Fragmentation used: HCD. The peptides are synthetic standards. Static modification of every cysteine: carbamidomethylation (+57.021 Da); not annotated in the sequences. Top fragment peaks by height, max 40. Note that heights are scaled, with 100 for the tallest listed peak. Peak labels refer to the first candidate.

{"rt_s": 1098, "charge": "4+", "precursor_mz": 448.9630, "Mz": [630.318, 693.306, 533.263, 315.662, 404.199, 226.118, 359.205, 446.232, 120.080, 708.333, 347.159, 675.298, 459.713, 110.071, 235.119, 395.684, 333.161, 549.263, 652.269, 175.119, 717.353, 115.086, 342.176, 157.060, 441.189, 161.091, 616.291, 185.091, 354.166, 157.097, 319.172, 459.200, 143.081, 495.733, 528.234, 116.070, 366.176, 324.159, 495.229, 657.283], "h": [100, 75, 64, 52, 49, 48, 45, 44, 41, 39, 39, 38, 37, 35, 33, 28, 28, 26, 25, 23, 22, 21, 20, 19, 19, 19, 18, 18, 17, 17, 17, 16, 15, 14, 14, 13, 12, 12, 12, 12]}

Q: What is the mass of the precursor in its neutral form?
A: 1791.823 Da, the result of (m/z minus 1.00728) times 4.

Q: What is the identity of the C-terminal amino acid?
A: It is arginine (R).

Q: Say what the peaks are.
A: 175.119 y1, 359.205 y3, 446.232 y4, 533.263 y5, 630.318 y6, 315.662 y6^2, 717.353 y7, 235.119 b2, 693.306 b6, 347.159 b6^2, 395.684 b7^2, 459.713 b8^2, 495.229 b9^2, 342.176 y3-NH3, 354.166 b3-H2O, 528.234 b5-H2O, 675.298 b6-H2O, 157.097 internal SP-CO, 185.091 internal SP, 226.118 internal PQ, 459.200 internal HSSF, 110.071 immonium H, 120.080 immonium F, 495.733 b9^2 iso1

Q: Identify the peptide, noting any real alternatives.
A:
#1 HPHSSFPQASSPSSPSR (prob. 99%)

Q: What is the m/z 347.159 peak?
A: That's b6^2 at m/z 347.159, in other words the first 6 residues (HPHSSF), charge 2+.

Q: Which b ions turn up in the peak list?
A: b2, b6, b7, b8 and b9.